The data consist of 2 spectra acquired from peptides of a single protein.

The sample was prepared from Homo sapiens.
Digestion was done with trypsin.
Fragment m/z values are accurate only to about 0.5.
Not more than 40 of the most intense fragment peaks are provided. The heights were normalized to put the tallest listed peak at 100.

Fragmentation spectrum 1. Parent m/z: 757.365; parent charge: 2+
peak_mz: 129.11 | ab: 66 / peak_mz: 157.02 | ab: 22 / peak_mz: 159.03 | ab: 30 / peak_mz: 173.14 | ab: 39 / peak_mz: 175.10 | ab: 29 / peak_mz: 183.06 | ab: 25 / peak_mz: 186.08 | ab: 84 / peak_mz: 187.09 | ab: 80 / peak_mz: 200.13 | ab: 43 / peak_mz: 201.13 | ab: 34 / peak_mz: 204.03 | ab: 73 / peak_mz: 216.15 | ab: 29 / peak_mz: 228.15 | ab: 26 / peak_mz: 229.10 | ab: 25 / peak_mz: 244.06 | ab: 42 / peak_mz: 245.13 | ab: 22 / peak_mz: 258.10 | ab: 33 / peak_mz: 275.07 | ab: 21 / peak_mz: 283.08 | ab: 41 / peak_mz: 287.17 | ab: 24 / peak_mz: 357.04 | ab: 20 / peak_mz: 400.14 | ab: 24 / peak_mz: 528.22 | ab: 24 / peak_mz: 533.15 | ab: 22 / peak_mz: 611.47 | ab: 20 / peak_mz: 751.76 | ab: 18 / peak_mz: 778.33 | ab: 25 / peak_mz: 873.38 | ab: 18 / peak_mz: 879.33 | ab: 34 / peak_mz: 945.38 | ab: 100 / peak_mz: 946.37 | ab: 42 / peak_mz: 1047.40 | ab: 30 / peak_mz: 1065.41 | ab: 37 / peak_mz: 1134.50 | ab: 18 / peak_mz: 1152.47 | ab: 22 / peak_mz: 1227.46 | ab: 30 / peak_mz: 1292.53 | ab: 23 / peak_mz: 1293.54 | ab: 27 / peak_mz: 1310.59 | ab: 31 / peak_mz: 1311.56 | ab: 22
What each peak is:
mz,ion
186.08,y2-H2O
204.03,y2
1065.41,b10
879.33,b8
258.10,y3-NH3
1310.59,b13
1047.40,b10-H2O
1293.54,b13-NH3
229.10,b2
778.33,b7
528.22,b5
1292.53,b13-H2O
1152.47,b11
1311.56,b13+i
533.15,b10²⁺
275.07,y3
357.04,b3
873.38,y9
1134.50,b11-H2O
What it could be:
* LDQGNLHTSVSSAQG, 99%

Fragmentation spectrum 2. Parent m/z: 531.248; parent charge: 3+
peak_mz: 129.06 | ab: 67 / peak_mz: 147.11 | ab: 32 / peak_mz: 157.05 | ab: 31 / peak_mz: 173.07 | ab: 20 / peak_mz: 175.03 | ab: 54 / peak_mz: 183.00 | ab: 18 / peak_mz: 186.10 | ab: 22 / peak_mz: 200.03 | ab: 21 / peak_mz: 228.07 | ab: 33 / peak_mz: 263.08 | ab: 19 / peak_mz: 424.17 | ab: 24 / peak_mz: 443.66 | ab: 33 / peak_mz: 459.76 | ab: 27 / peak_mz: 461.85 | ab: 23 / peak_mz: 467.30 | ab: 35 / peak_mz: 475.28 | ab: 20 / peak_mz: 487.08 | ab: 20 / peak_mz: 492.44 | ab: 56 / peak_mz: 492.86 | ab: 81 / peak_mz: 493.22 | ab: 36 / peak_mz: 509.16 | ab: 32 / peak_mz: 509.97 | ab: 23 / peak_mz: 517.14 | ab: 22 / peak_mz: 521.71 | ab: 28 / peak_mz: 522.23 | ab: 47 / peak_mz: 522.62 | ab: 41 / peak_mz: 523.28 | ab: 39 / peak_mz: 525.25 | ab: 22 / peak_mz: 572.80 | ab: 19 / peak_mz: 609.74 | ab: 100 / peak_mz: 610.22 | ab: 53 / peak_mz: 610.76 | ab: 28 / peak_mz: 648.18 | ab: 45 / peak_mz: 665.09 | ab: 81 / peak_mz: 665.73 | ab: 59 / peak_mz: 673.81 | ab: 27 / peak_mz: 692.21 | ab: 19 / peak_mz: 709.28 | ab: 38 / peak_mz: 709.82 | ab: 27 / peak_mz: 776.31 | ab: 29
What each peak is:
mz,ion
609.74,y11²⁺
175.03,y1 or b2
648.18,y5
709.28,y13²⁺ or b14²⁺
228.07,b3-H2O
147.11,a2
157.05,y1-H2O or b2-H2O
776.31,y6
459.76,y8²⁺
673.81,y12²⁺
424.17,y7²⁺
517.14,y9²⁺
525.25,parent-H2O³⁺
What it could be:
* SSAQGQDAAQSEEKR, 99%

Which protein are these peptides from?
Cornulin (CRNN, Q9UBG3).

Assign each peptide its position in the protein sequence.
LDQGNLHTSVSSAQG (455-469), SSAQGQDAAQSEEKR (465-479).

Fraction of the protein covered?
Together they cover 25 out of 495 residues (5%).